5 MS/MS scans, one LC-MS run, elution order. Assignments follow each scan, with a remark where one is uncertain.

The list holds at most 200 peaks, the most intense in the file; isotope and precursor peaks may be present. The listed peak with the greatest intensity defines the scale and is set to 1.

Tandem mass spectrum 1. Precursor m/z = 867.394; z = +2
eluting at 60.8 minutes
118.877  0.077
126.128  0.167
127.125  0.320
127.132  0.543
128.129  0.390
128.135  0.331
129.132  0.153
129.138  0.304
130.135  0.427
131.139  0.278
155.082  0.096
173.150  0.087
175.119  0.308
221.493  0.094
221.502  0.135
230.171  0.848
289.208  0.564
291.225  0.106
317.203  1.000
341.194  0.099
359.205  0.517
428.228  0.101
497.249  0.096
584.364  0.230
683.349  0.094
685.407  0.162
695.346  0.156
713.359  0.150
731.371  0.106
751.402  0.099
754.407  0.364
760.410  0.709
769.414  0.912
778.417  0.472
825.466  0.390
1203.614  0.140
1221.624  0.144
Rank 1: [TMT6plex]-SPGLTAS[Phospho]PTSS[Phospho]PSR
Confidence: probable
Matched intensity: 66% | Observed mass: 1732.773 Da
Peak assignments:
mz,ion
175.12,y1
359.21,y3
317.20,b1
584.36,b4
685.41,b5
341.19,y3-H2O
428.23,y4-H3PO4
713.36,y7-H3PO4
825.47,b7-H3PO4
289.21,a1
155.08,internal-PG
230.17,tag ion
126.13,tag reporter
127.13,tag reporter
127.13,tag reporter
128.13,tag reporter
128.14,tag reporter
129.13,tag reporter
129.14,tag reporter
130.14,tag reporter
131.14,tag reporter

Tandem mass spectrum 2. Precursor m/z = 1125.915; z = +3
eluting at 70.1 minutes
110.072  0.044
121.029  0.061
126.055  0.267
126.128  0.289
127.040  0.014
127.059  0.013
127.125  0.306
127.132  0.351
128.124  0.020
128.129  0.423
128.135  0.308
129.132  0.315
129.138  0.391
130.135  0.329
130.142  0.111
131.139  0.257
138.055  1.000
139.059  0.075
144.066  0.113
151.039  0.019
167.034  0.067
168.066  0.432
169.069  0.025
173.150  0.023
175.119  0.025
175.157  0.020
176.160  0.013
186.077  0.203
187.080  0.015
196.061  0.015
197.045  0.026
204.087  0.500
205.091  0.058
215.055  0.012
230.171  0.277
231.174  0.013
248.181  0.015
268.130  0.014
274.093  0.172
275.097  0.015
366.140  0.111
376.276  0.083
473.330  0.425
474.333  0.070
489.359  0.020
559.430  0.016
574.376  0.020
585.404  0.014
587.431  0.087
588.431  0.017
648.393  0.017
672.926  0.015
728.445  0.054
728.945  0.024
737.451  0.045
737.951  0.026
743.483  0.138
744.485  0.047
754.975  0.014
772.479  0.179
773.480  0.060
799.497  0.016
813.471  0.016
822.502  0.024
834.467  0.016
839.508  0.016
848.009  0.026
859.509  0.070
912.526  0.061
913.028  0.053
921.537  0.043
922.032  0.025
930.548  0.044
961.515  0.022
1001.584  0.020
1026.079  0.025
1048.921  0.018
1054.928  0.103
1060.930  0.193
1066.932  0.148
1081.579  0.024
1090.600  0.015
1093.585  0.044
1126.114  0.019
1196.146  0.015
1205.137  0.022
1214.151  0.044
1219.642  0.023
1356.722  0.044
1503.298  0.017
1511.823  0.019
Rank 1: [TMT6plex]-K[TMT6plex]SS[Phospho]PK[TMT6plex]EEVAS[Phospho]EPEEAASPTTPK[TMT6plex]
Confidence: probable
Lower-ranked matches: [TMT6plex]-K[TMT6plex]S[Phospho]SPK[TMT6plex]EEVAS[Phospho]EPEEAASPTTPK[TMT6plex] - unlikely
Matched intensity: 52% | Observed mass: 3374.723 Da
Peak assignments under the best match:
mz,ion
376.28,y1
473.33,y2
574.38,y3
772.48,y5
859.51,y6
930.55,y7
1001.58,y8
1356.72,y11
587.43,b1
648.39,b5(2+)
743.48,b3-H3PO4
728.45,b7-H3PO4(2+)
961.52,b11-H3PO4(2+)
559.43,a1
813.47,a3
230.17,tag ion
126.13,tag reporter
127.13,tag reporter
127.13,tag reporter
128.12,tag reporter
128.13,tag reporter
128.14,tag reporter
129.13,tag reporter
129.14,tag reporter
130.14,tag reporter
130.14,tag reporter
131.14,tag reporter
231.17,tag ion+i
474.33,y2+i
588.43,b1+i
728.95,b7-H3PO4(2+)+i
744.49,b3-H3PO4+i
773.48,y5+i

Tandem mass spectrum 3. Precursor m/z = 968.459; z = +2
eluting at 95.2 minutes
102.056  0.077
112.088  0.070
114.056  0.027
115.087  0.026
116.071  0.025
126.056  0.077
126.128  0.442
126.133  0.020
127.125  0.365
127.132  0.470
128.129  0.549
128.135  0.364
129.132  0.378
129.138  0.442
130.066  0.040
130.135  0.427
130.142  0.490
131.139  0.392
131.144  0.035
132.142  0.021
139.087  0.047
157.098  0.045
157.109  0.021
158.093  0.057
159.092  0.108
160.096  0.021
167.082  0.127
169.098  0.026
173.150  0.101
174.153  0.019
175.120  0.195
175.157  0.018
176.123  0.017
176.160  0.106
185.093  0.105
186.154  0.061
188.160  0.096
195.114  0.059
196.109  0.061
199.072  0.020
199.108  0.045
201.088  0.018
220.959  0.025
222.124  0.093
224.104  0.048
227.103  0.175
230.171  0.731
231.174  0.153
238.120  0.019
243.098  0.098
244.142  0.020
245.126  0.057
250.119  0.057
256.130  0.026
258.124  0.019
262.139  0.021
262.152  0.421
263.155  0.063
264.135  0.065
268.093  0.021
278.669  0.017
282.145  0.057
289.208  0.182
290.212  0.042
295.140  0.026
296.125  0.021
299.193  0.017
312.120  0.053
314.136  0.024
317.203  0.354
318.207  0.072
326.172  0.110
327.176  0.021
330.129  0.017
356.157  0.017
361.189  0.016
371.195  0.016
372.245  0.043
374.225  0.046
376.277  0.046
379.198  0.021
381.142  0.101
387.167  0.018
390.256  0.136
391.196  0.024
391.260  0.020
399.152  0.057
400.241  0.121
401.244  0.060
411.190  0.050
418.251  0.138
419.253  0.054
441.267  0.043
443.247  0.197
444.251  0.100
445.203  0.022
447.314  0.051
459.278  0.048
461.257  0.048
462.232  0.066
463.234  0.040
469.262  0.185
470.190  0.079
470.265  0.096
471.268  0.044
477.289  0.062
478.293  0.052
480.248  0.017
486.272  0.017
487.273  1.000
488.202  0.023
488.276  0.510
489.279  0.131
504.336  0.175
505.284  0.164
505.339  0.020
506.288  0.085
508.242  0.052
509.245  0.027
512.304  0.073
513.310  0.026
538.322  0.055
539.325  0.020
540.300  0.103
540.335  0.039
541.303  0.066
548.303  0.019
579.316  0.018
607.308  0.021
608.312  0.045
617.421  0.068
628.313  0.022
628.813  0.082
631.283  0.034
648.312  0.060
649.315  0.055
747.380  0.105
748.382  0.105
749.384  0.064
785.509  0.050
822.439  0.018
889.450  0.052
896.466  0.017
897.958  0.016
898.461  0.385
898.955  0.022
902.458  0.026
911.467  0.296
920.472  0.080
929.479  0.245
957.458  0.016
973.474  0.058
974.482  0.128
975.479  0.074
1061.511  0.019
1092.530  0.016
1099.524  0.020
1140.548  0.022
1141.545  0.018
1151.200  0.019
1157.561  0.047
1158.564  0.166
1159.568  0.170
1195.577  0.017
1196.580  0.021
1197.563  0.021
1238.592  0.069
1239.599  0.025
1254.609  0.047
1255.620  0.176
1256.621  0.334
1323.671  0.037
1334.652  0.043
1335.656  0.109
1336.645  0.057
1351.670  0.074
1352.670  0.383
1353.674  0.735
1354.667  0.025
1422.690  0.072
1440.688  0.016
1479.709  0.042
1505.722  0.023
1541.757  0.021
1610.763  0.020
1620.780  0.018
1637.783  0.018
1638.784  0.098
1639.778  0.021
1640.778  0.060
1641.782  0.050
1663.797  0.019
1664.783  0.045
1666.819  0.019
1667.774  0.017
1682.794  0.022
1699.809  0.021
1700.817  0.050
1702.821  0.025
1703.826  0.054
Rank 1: [TMT6plex]-STS[Phospho]PPPSPEVWAESR
Confidence: confident
Matched intensity: 53% | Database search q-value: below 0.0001 | Observed mass: 1934.903 Da
Peak assignments:
mz,ion
175.12,y1
262.15,y2
391.20,y3
462.23,y4
648.31,y5
747.38,y6
973.47,y8
1157.56,y10
1254.61,y11
1351.67,y12
317.20,b1
418.25,b2
157.11,y1-H2O
158.09,y1-NH3
244.14,y2-H2O
245.13,y2-NH3
445.20,y4-NH3
631.28,y5-NH3
1334.65,y12-NH3
400.24,b2-H2O
487.27,b3-H3PO4
289.21,a1
390.26,a2
264.14,internal-PPS-H2O
282.15,internal-PPS
296.13,internal-SPE-H2O
314.14,internal-SPE
326.17,internal-PEV
379.20,internal-PPPS
387.17,internal-WAE
411.19,internal-PSPE
508.24,internal-PPSPE
607.31,internal-PPSPEV
102.06,imm. E
112.09,imm. R-NH3
159.09,imm. W
230.17,tag ion
126.13,tag reporter
126.13,tag reporter
127.13,tag reporter
127.13,tag reporter
128.13,tag reporter
128.14,tag reporter
129.13,tag reporter
129.14,tag reporter
130.14,tag reporter
130.14,tag reporter
131.14,tag reporter
131.14,tag reporter
132.14,tag reporter+i
160.10,imm. W+i
176.12,y1+i
231.17,tag ion+i
263.16,y2+i
290.21,a1+i
318.21,b1+i
327.18,internal-PEV+i
391.26,a2+i
401.24,b2-H2O+i
419.25,b2+i
463.23,y4+i
488.28,b3-H3PO4+i
489.28,b3-H3PO4+2i
509.25,internal-PPSPE+i

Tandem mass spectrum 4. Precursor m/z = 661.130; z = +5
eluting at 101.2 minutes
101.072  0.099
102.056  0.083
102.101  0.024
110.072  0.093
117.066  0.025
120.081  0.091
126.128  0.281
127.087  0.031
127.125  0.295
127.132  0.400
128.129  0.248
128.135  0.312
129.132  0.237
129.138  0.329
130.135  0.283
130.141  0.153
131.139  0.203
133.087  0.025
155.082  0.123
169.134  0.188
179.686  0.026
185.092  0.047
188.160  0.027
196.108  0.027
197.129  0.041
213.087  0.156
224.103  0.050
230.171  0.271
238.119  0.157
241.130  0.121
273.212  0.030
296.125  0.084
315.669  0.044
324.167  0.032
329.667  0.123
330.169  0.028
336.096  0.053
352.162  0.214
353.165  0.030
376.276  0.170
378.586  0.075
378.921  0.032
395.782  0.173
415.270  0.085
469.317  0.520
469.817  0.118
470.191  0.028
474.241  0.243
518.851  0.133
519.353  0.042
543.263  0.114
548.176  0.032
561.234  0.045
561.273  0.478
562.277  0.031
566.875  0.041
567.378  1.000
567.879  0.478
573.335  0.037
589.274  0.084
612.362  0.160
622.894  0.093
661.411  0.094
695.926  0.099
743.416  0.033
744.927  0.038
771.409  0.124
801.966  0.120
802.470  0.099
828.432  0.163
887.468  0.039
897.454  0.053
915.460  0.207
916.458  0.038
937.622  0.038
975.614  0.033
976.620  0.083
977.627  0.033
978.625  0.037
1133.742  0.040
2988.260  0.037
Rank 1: [TMT6plex]-EDSPLGSPGS[Phospho]QPGT[Phospho]PDEQPVFGK[TMT6plex]K[TMT6plex]
Confidence: likely
Lower-ranked matches: [TMT6plex]-EDSPLGS[Phospho]PGSQPGT[Phospho]PDEQPVFGK[TMT6plex]K[TMT6plex] - unlikely
Observed mass: 3300.614 Da
Peak assignments under the best match:
mz,ion
376.28,y1
395.78,y3(2+)
937.62,y4
469.32,y4(2+)
518.85,y5(2+)
1133.74,y6
567.38,y6(2+)
378.59,y6(3+)
695.93,y8(2+)
801.97,y10(2+)
474.24,b2
561.27,b3
771.41,b5
828.43,b6
915.46,b7
622.89,y7-NH3(2+)
744.93,y9-NH3(2+)
543.26,b3-H2O
897.45,b7-H2O
743.42,a5
887.47,a7
127.09,internal-PG-CO
155.08,internal-PG
169.13,internal-PV-CO
185.09,internal-SP
197.13,internal-PV
213.09,internal-PD
336.10,internal-PGT[Phospho]
470.19,internal-PDEQ
548.18,internal-PGT[Phospho]PD
101.07,imm. Q
102.06,imm. E
120.08,imm. F
230.17,tag ion
126.13,tag reporter
127.13,tag reporter
127.13,tag reporter
128.13,tag reporter
128.14,tag reporter
129.13,tag reporter
129.14,tag reporter
130.14,tag reporter
130.14,tag reporter
131.14,tag reporter
378.92,y6(3+)+i
469.82,y4(2+)+i
519.35,y5(2+)+i
562.28,b3+i
567.88,y6(2+)+i
802.47,y10(2+)+i
916.46,b7+i

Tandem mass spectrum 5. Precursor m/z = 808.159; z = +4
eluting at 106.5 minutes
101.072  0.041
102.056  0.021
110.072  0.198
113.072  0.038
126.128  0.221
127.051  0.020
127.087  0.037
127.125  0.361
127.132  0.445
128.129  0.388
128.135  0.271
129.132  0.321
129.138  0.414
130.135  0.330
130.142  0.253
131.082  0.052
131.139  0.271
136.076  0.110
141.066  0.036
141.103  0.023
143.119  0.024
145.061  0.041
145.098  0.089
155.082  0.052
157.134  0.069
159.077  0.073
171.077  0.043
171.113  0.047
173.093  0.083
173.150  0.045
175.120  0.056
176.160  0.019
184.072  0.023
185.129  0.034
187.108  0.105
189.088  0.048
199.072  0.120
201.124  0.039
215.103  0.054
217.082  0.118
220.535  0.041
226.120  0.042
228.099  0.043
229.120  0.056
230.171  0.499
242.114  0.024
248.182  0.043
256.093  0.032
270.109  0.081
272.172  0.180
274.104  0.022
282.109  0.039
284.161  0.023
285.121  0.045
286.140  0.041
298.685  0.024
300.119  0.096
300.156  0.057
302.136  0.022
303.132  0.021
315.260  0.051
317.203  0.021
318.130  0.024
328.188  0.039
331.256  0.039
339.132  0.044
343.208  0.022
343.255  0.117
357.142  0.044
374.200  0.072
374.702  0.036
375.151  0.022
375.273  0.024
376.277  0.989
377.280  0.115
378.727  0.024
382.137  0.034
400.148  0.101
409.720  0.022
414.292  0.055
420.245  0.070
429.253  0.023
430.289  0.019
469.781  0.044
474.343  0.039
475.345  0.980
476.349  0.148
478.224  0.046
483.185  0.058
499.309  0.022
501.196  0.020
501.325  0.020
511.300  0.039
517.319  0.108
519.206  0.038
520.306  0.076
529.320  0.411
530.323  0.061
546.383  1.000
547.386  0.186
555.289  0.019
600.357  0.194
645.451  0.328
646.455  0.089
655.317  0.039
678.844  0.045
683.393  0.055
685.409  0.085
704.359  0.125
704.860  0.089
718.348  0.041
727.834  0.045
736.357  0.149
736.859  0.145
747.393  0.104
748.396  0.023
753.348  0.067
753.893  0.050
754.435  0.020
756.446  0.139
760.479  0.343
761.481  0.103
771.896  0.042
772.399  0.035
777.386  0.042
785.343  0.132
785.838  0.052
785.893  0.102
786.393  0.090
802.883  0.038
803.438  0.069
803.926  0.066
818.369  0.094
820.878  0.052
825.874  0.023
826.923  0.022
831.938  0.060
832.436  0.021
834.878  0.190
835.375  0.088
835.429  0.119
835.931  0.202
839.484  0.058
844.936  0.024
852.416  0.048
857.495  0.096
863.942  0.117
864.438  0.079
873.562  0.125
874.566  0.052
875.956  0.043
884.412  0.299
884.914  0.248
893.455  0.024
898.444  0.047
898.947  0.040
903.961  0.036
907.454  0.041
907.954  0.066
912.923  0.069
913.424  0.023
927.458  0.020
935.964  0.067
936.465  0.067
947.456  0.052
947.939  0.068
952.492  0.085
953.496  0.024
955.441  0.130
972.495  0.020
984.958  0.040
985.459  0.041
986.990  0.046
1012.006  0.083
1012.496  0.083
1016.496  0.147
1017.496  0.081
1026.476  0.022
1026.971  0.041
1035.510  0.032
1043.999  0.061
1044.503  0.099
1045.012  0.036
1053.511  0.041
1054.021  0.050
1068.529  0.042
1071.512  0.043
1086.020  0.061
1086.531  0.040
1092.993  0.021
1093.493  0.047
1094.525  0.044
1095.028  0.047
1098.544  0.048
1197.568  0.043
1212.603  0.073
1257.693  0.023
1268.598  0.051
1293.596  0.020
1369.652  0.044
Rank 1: [TMT6plex]-LADAM[Oxidation]AES[Phospho]PSRDVVGSGTDTALDVAVK[TMT6plex]
Confidence: probable
Matched intensity: 73% | Observed mass: 3228.607 Da
Peak assignments:
mz,ion
376.28,y1
475.35,y2
546.38,y3
645.45,y4
760.48,y5
873.56,y6
343.26,b1
414.29,b2
529.32,b3
600.36,b4
747.39,b5
727.83,b11(2+)
785.34,b12(2+)
834.88,b13(2+)
884.41,b14(2+)
912.92,b15(2+)
984.96,b17(2+)
1092.99,b19(2+)
683.39,b5-CH4SO
754.44,b6-CH4SO
1016.50,b8-H3PO4
678.84,b11-H3PO4(2+)
736.36,b12-H3PO4(2+)
785.89,b13-H3PO4(2+)
825.87,b13-H2O(2+)
835.43,b14-H3PO4(2+)
863.94,b15-H3PO4(2+)
907.45,b16-H3PO4(2+)
935.96,b17-H3PO4(2+)
1026.48,b18-H2O(2+)
1026.97,b18-NH3(2+)
1044.00,b19-H3PO4(2+)
1094.53,b20-H3PO4(2+)
315.26,a1
501.33,a3
127.05,internal-GS-H2O
131.08,internal-GT-CO
141.07,internal-GT-H2O
143.12,internal-VA-CO
145.06,internal-GS
145.10,internal-TA-CO
155.08,internal-TA-H2O
157.13,internal-AL-CO
159.08,internal-GT
171.11,internal-VA
173.09,internal-TA
185.13,internal-AL
187.11,internal-DV-CO
189.09,internal-TD-CO
199.07,internal-TD-H2O
201.12,internal-LD-CO
215.10,internal-DV
217.08,internal-TD
229.12,internal-LD
256.09,internal-GTD-H2O
274.10,internal-GTD
286.14,internal-DVA
300.12,internal-TDT-H2O
300.16,internal-ALD
303.13,internal-GSGT
318.13,internal-TDT
328.19,internal-LDV
375.15,internal-GTDT
555.29,internal-PSRDV
102.06,imm. E
230.17,tag ion
126.13,tag reporter
127.13,tag reporter
127.13,tag reporter
128.13,tag reporter
128.14,tag reporter
129.13,tag reporter
129.14,tag reporter
130.14,tag reporter
130.14,tag reporter
131.14,tag reporter
377.28,y1+i
476.35,y2+i
530.32,b3+i
547.39,y3+i
646.46,y4+i
736.86,b12-H3PO4(2+)+i
748.40,b5+i
761.48,y5+i
785.84,b12(2+)+i
786.39,b13-H3PO4(2+)+i
835.38,b13(2+)+i
835.93,b14-H3PO4(2+)+i
864.44,b15-H3PO4(2+)+i
874.57,y6+i
884.91,b14(2+)+i
907.95,b16-H3PO4(2+)+i
913.42,b15(2+)+i
936.47,b17-H3PO4(2+)+i
985.46,b17(2+)+i
1017.50,b8-H3PO4+i
1044.50,b19-H3PO4(2+)+i
1045.01,b19-H3PO4(2+)+2i
1093.49,b19(2+)+i
1095.03,b20-H3PO4(2+)+i

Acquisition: The analysed material came from Mus musculus. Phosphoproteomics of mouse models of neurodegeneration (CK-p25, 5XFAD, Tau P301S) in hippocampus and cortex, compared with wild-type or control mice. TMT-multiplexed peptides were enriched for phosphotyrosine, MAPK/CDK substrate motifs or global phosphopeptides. Recorded for this sample: method: TMT labelled, phosphopeptide enrichment, LC-MS/MS. Digestion of the proteins employed trypsin. Fragmentation type: HCD.